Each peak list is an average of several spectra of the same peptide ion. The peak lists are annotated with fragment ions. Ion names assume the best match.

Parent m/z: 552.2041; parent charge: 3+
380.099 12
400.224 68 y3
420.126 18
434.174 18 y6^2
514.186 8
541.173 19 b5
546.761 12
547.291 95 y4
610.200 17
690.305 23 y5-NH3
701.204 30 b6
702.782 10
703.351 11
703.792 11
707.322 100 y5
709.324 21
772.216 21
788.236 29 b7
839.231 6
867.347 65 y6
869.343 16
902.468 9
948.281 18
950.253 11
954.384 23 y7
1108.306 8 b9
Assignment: EHGGC[Carbamidomethyl]C[Carbamidomethyl]SC[Carbamidomethyl]C[Carbamidomethyl]FPQR 99%
Elemental formula: C63H95N23O22S4 | Theoretical neutral mass: 1653.5905 Da | Intensity explained: 70%

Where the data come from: The sample derives from Zea mays. Ion dissociation was performed by CID.